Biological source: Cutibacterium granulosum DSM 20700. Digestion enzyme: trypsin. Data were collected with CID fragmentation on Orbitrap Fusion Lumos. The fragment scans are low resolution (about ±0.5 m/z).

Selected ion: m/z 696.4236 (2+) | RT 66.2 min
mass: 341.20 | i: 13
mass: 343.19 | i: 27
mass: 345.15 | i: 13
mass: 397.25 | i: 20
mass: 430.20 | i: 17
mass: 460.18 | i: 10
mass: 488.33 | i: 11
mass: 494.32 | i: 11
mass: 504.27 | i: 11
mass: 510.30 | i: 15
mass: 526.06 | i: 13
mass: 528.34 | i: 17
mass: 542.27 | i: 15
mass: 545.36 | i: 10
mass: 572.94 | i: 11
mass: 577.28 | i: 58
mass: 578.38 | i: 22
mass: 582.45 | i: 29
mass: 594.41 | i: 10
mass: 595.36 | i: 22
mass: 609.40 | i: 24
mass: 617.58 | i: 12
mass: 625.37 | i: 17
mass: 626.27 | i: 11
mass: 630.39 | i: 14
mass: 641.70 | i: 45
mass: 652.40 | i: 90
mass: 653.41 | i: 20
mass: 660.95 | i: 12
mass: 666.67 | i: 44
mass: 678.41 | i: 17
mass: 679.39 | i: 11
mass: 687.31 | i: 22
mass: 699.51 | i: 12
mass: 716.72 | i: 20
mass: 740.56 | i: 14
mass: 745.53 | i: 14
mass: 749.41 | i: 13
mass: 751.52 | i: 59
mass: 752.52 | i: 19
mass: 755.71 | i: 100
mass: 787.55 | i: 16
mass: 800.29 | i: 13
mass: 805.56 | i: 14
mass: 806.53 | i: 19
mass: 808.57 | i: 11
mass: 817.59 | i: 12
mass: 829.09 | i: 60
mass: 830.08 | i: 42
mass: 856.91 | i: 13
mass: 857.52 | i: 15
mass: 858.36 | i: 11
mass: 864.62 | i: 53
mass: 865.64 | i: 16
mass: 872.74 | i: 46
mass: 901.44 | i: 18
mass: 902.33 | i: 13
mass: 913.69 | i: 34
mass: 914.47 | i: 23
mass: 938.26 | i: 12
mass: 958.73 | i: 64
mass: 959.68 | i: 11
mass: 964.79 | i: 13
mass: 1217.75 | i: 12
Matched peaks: {"345.15": "y3", "510.30": "b5-H2O", "526.06": "y10++", "528.34": "b5", "582.45": "y11++", "595.36": "y5", "652.40": "y6", "653.41": "y6 M+1", "740.56": "b7", "751.52": "y7", "752.52": "y7 M+1", "864.62": "y8", "865.64": "y8 M+1", "1217.75": "b12"}
Call: LDLSVLVGHIAVR 99%
PTMs: none
Monoisotopic mass: 1390.8296 Da
Error: +2.2 ppm
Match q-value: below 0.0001
Order not shown by the fragments: L1-D2, S4-V5, H9-I10, A11-V12